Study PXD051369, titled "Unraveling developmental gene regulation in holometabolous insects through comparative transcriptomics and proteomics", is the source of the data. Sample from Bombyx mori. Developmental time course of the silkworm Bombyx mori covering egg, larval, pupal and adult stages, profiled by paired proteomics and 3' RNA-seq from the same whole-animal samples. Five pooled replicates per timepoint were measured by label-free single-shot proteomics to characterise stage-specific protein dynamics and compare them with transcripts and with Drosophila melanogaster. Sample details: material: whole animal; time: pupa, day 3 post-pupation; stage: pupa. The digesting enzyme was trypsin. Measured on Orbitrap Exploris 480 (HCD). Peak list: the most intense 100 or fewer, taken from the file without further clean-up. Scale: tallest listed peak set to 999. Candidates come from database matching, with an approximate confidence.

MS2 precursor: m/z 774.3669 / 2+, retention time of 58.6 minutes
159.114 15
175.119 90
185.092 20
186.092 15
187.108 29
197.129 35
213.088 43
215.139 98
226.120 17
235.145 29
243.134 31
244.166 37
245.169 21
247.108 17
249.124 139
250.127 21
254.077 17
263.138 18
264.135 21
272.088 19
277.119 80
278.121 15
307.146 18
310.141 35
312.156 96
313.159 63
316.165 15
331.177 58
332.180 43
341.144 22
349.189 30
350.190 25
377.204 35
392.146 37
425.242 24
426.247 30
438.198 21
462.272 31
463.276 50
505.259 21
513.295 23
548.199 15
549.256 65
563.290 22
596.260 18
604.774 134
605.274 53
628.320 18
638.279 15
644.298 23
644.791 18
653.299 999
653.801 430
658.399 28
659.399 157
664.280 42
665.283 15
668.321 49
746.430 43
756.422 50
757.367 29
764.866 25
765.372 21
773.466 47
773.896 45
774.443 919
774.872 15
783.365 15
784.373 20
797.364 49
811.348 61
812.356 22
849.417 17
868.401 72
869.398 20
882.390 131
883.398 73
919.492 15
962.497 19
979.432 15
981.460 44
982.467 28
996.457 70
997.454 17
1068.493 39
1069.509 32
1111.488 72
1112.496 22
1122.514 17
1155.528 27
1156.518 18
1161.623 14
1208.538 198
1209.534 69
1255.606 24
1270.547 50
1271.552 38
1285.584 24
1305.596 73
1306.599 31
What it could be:
  ELPPDQAEYC(+57.02)VAR [probable]
Modifications: carbamidomethylation on C10 | Formula: C66H102N18O23S | Monoisotopic mass: 1546.7086 Da | Error: +6.9 ppm | Intensity explained: 45% | Bond coverage: 9 of 12 | Neutral mass: 1546.719 Da
What each peak is:
  653.299 y11++
  653.801 y11++ 13C
  1208.538 y10
  604.774 y10++
  215.139 a2
  175.119 y1
  1305.596 y11
  868.401 y7
  1111.488 y9
  996.457 y8
  1209.534 y10 13C
  605.274 y10++ 13C
  797.364 y6
  668.321 y5
  213.088 int(PD)
  310.141 int(PPD)
  1306.599 y11 13C
  243.134 b2
  644.298 y11-H2O++
  341.144 int(PDQ)
  1112.496 y9 13C
  438.198 int(PPDQ)
  505.259 y4
  185.092 int(PD-CO)
  869.398 y7 13C
  644.791 y11-NH3++
  596.260 y10-NH3++
  997.454 y8 13C
  638.279 int(PPDQAE)
  979.432 y8-NH3
Probable co-eluting peptide: FEDSSVAFDGDTEK (2+), giving b2 277.119, y3 377.204, b3 392.146, y5 549.256, y6 664.280, b6 665.283, y7 811.348, y8 882.390, y9 981.460, y10 1068.493, y12 1270.547